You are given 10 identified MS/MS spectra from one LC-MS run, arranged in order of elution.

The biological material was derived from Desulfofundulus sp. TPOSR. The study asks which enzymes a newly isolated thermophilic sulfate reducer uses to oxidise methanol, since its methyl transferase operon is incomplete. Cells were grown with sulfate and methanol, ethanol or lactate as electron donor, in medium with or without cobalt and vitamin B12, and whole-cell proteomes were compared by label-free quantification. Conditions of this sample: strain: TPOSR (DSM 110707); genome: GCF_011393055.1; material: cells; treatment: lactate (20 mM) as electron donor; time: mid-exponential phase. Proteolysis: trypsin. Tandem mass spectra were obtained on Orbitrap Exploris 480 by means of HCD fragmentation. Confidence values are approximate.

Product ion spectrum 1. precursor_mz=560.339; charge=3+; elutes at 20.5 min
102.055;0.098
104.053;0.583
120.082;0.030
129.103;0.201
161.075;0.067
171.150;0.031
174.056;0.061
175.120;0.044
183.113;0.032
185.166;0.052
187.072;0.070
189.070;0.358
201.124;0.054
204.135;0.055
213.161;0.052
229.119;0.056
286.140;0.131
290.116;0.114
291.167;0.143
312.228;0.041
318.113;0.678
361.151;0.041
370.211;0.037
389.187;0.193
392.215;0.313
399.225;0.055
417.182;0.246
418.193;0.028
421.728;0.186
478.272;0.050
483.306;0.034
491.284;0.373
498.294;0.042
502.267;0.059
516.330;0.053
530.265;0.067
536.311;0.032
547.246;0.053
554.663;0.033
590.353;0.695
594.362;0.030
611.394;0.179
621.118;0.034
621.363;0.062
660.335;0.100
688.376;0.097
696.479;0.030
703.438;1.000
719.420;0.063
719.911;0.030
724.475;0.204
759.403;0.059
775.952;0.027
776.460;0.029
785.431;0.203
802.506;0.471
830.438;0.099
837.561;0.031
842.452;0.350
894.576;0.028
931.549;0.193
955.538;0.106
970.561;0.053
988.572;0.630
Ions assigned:
- y1 +R, 175.120
- y4 +VNK, 516.330
- y6 +GD, 688.376
- y7 +P, 785.431
- y8 +G, 842.452
- y8 2+, 421.728
- y9 +L, 955.538
- y9 2+, 478.272
- y14 2+, 719.420
- y15 2+ +L, 775.952
- b6, 611.394
- b7 +I, 724.475
- b8 +L, 837.561
- b9 +G, 894.576
- b6-NH3, 594.362
- a7, 696.479
- precursor-NH3 3+, 554.663
- y15 2+ iso1, 776.460
Assignment: KLLGAQILGPGDVNKR [0.99]
PTMs: none
Calculated monoisotopic mass: 1677.9890 Da
Neutral mass: 1677.995 Da
Further peaks fit a co-eluting peptide: MGEVIVVTSGK (2+), giving b2 189.070, y2 204.135, y3 291.167, b3 318.113, y4 392.215, b4 417.182, y5 491.284, b5 530.265, y6 590.353, y7 703.438, y8 802.506, y9 931.549, y10 988.572

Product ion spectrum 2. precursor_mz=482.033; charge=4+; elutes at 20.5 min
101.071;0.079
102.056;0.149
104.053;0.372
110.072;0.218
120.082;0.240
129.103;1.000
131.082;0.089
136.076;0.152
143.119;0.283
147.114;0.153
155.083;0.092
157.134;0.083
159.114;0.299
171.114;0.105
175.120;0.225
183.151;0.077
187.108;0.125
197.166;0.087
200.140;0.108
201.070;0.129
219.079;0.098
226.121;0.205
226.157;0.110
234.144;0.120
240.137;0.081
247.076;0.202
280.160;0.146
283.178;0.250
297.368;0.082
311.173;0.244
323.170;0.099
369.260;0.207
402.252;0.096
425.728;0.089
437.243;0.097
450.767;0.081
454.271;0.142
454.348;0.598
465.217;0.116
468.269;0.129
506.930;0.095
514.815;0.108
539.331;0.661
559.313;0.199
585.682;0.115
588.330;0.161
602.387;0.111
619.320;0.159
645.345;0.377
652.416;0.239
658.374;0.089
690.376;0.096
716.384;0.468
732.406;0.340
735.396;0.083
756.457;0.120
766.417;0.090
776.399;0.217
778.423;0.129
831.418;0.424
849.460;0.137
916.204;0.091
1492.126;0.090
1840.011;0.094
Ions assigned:
- y1 +K, 147.114
- y2 +S, 234.144
- y5 +PVE, 559.313
- y5 2+, 280.160
- y9 2+, 450.767
- y10 2+ +K, 514.815
- y15 2+, 756.457
- y17 3+ +DK, 585.682
- b2 +AV, 171.114
- y1-H2O, 129.103
- b8-H2O, 766.417
- a2, 143.119
- imm(E), 102.056
Assignment: AVDKAVEAIKAAAKPVESK [0.90]
PTMs: none
Calculated monoisotopic mass: 1924.0993 Da
Neutral mass: 1924.103 Da

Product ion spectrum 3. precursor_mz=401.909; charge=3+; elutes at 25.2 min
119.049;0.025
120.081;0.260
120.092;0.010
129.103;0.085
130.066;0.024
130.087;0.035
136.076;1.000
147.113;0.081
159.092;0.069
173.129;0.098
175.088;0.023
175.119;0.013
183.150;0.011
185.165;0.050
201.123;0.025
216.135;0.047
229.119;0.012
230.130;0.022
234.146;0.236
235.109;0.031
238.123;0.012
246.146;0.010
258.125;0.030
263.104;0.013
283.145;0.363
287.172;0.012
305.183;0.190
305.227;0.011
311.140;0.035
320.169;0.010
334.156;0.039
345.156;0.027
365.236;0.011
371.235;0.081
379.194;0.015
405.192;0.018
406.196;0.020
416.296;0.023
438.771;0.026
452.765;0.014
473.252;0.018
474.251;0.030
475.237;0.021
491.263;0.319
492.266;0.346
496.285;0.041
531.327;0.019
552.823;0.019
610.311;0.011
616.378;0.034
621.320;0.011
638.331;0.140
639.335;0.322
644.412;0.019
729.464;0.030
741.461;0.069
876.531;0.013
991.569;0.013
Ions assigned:
- y1 +K, 147.113
- y5, 616.378
- y6 +L, 729.464
- y6 2+, 365.236
- y7 +F, 876.531
- y7 2+, 438.771
- y8 +D, 991.569
- y8 2+, 496.285
- y9 2+ +I, 552.823
- y1-H2O, 129.103
- y1-NH3, 130.087
- a2, 185.165
- imm(F), 120.081
Assignment: VIDFLNKNLK [0.90]
PTMs: none
Calculated monoisotopic mass: 1202.7023 Da
Neutral mass: 1202.705 Da

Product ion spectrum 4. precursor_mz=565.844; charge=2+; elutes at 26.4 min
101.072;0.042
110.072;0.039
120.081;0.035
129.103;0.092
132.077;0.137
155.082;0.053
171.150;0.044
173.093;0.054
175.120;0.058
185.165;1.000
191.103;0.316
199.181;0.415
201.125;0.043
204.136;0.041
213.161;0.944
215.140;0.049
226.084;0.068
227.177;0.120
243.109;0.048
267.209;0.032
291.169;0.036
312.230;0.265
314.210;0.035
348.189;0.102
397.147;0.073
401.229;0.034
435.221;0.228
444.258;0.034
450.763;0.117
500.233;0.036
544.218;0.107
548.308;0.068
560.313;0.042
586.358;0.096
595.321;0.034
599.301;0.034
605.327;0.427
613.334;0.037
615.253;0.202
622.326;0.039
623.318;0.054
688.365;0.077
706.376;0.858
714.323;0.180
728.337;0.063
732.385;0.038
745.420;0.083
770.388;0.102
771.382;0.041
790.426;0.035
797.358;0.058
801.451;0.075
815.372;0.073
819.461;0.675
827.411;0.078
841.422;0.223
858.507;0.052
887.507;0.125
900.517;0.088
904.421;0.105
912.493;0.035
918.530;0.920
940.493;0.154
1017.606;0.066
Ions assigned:
- y2 +GK, 204.136
- y3 +S, 291.169
- y4 +G, 348.189
- y5 +S, 435.221
- y6 +L, 548.308
- y7 +G, 605.327
- y8 +T, 706.376
- y9 +L, 819.461
- y10 +V, 918.530
- y11 +V, 1017.606
- b2 +LV, 213.161
- b3 +V, 312.230
- y1-H2O, 129.103
- y8-H2O, 688.365
- y9-H2O, 801.451
- y9-H2O 2+, 401.229
- y10-H2O, 900.517
- y10-H2O 2+, 450.763
- a2, 185.165
- internal-LS, 201.125
- internal-LT, 215.140
- internal-VLT, 314.210
Assignment: LVVLTGLSGSGK [0.99]
PTMs: none
Calculated monoisotopic mass: 1129.6707 Da
Neutral mass: 1129.673 Da

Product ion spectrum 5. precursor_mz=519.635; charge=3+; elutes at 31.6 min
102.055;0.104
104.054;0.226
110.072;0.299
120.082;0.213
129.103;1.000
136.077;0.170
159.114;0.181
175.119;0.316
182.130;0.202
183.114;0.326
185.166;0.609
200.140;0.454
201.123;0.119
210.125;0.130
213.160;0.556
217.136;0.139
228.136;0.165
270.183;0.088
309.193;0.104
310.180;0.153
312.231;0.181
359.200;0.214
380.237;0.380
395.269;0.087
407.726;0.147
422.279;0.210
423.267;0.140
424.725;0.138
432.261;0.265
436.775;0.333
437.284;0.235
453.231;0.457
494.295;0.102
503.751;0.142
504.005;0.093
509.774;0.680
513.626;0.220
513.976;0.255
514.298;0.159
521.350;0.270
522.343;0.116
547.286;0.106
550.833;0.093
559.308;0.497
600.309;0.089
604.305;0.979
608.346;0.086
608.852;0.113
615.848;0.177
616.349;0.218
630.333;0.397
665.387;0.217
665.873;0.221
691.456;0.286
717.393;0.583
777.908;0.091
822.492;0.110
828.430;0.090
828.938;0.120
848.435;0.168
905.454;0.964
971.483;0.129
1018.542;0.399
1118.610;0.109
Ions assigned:
- y1 +R, 175.119
- y3 +KE, 432.261
- y4 +D, 547.286
- y5 +G, 604.305
- y6 +L, 717.393
- y6 2+, 359.200
- y7 +M, 848.435
- y7 2+, 424.725
- y8 +G, 905.454
- y8 2+, 453.231
- y9 +I, 1018.542
- y9 2+, 509.774
- y10 2+ +V, 559.308
- y11 2+ +L, 615.848
- y12 2+ +V, 665.387
- b2 +QV, 228.136
- b2-H2O, 210.125
- b3-H2O, 309.193
- b3-NH3, 310.180
- b4-H2O, 422.279
- b4-NH3, 423.267
- b5-H2O, 521.350
- b7-H2O, 691.456
- b8-H2O, 822.492
- a2, 200.140
- precursor-H2O 3+, 513.626
- internal-VL-CO, 185.166
- internal-VL, 213.160
- internal-VIG, 270.183
- internal-VVL, 312.231
- imm(E), 102.055
- imm(M), 104.054
- y11 2+ iso1, 616.349
Assignment: QVVLVIGMLGDKER [0.99]
PTMs: none
Calculated monoisotopic mass: 1555.8756 Da
Neutral mass: 1555.883 Da

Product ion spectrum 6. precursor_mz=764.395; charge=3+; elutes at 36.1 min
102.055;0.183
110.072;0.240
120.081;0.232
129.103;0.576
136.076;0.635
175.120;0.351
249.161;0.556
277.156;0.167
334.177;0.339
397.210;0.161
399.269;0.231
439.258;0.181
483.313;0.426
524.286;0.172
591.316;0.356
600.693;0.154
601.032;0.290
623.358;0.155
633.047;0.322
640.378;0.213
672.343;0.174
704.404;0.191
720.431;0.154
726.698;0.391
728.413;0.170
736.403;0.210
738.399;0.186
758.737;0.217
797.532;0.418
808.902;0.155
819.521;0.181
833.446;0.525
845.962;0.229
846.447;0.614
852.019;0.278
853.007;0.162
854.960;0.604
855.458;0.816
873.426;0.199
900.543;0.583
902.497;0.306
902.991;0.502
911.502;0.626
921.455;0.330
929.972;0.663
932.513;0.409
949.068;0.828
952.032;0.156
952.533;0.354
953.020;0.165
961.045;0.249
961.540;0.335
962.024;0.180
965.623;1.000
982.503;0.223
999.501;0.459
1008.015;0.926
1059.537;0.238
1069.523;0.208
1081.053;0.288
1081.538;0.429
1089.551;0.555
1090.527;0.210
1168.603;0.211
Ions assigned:
- y1 +R, 175.120
- y12 2+, 808.902
- y13 2+ +E, 873.426
- y14 2+ +L, 929.972
- y16 2+ +GV, 1008.015
- y16 3+, 672.343
- y17 2+ +Y, 1089.551
- y17 3+, 726.698
- b2 +IY, 277.156
- b3 +G, 334.177
- y14-NH3 2+, 921.455
- y16-NH3 2+, 999.501
- a2, 249.161
- imm(E), 102.055
- imm(F), 120.081
- imm(Y), 136.076
Assignment: IYGVLETQFRNYFERAER [0.90]
PTMs: none
Calculated monoisotopic mass: 2290.1495 Da
Neutral mass: 2290.163 Da

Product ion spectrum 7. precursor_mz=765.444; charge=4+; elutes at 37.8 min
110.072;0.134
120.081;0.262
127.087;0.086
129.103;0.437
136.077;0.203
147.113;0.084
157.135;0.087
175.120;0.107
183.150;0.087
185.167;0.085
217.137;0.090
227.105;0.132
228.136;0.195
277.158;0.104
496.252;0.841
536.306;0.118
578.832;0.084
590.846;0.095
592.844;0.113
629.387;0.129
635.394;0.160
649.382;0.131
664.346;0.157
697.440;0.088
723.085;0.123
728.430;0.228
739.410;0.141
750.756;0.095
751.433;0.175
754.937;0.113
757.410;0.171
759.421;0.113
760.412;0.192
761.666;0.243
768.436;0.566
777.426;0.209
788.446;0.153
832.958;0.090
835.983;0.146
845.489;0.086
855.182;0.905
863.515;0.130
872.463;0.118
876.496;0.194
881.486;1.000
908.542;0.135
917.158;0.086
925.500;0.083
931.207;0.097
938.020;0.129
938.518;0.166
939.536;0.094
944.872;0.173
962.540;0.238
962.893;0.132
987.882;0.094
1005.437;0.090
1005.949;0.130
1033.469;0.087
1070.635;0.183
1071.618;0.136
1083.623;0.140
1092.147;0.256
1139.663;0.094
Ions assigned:
- y1 +K, 147.113
- y7, 863.515
- y9 +YI, 1139.663
- y13 2+, 768.436
- y14 2+ +E, 832.958
- y15 2+ +P, 881.486
- y16 2+ +L, 938.020
- b2 +VQ, 228.136
- b8, 908.542
- b9 2+ +Y, 536.306
- b10 2+ +L, 592.844
- b11 2+ +L, 649.382
- y1-H2O, 129.103
- y13-H2O 2+, 759.421
- imm(Y), 136.077
- y16 2+ iso1, 938.518
Assignment: VQEGRPIKYLLPEPVEAYILNRGLYK [0.90]
PTMs: none
Calculated monoisotopic mass: 3057.7015 Da
Neutral mass: 3057.747 Da

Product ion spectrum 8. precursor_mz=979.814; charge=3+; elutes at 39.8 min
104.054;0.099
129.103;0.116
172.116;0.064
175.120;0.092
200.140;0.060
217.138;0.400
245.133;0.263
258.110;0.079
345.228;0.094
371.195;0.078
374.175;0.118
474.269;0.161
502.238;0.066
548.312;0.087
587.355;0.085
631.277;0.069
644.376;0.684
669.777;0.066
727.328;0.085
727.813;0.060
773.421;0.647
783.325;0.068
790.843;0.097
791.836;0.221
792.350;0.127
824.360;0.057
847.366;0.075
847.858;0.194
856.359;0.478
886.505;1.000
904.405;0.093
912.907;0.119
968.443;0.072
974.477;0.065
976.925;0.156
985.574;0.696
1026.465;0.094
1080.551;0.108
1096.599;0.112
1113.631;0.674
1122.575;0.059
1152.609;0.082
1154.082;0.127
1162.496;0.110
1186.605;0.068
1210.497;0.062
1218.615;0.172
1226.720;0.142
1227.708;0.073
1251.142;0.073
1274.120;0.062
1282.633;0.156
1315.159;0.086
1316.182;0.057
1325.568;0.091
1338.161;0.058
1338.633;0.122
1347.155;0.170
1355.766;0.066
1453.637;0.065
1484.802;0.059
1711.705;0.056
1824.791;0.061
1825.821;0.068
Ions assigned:
- y1 +R, 175.120
- y3 +AV, 345.228
- y4 +E, 474.269
- y5 +L, 587.355
- y6 +G, 644.376
- y7 +E, 773.421
- y8 +L, 886.505
- y9 +V, 985.574
- y10 +Q, 1113.631
- y11 +I, 1226.720
- y12 +E, 1355.766
- y13 +E, 1484.802
- y19 2+, 1080.551
- y20 2+ +M(+15.99), 1154.082
- y21 2+ +E, 1218.615
- y22 2+ +Q, 1282.633
- y23 2+ +E, 1347.155
- b2 +ML, 245.133
- b3 +E, 374.175
- b4 +Q, 502.238
- b5 +E, 631.277
- b9, 1162.496
- b10 +Y, 1325.568
- b12 +GA, 1453.637
- b12 2+, 727.328
- b13 2+ +E, 791.836
- b14 +E, 1711.705
- b14 2+, 856.359
- b15 +I, 1824.791
- b15 2+, 912.907
- b16 2+ +Q, 976.925
- b17 2+ +V, 1026.465
- y10-NH3, 1096.599
- y10-H2O 2+, 548.312
- y21-CH4SO 2+, 1186.605
- y22-NH3 2+, 1274.120
- y23-CH4SO 2+, 1315.159
- y23-H2O 2+, 1338.161
- y23-NH3 2+, 1338.633
- b13-NH3 2+, 783.325
- b14-H2O 2+, 847.366
- b14-NH3 2+, 847.858
- b15-NH3 2+, 904.405
- a2, 217.138
- internal-EQ, 258.110
- internal-LEQ, 371.195
- imm(M), 104.054
Assignment: MLEQEM(+15.99)NNRYGAEEIQVLEGLEAVR [0.99]
PTMs: oxidation on M6
Calculated monoisotopic mass: 2936.4008 Da
Neutral mass: 2936.420 Da

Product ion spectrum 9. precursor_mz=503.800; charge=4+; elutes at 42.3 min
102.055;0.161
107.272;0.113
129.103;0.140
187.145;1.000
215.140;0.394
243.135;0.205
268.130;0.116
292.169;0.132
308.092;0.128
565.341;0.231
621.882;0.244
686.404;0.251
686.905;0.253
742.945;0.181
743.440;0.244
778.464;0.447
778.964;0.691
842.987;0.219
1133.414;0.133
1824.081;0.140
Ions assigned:
- y10 2+, 565.341
- y11 2+ +I, 621.882
- y12 2+ +E, 686.404
- y13 2+ +L, 742.945
- y14 2+ +A, 778.464
- y15 2+ +E, 842.987
- b2 +TL, 215.140
- y1-H2O, 129.103
- a2, 187.145
- internal-LE, 243.135
- imm(E), 102.055
- y12 2+ iso1, 686.905
- y13 2+ iso1, 743.440
- y14 2+ iso1, 778.964
Assignment: TLLEALEITERLAKIGNK [0.90]
PTMs: none
Calculated monoisotopic mass: 2011.1677 Da
Neutral mass: 2011.171 Da

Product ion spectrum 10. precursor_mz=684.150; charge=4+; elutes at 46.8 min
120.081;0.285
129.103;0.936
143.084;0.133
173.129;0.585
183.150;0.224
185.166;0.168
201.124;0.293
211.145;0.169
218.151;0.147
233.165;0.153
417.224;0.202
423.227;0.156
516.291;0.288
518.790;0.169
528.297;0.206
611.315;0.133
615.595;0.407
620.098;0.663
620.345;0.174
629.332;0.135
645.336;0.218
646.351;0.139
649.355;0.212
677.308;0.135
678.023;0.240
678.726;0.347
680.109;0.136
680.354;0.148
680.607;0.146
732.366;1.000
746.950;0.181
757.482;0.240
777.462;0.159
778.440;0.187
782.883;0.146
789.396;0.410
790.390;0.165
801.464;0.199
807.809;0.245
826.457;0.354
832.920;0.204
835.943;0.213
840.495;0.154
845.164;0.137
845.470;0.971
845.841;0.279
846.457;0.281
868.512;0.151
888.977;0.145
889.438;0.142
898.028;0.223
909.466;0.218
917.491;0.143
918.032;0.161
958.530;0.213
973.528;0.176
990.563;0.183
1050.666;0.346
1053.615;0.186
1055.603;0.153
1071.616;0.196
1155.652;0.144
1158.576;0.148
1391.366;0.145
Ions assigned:
- y3 +NQR, 417.224
- y4 +V, 516.291
- y5 +E, 645.336
- y6 +S, 732.366
- y7 2+ +I, 423.227
- y8 +L, 958.530
- y9 +P, 1055.603
- y9 2+, 528.297
- b2 +AA, 143.084
- b8, 629.332
- b12, 1053.615
- b8-H2O, 611.315
Assignment: AASSAAAVPLTLGKVIVEPLISEVNQR [0.90]
PTMs: none
Calculated monoisotopic mass: 2732.5436 Da
Neutral mass: 2732.571 Da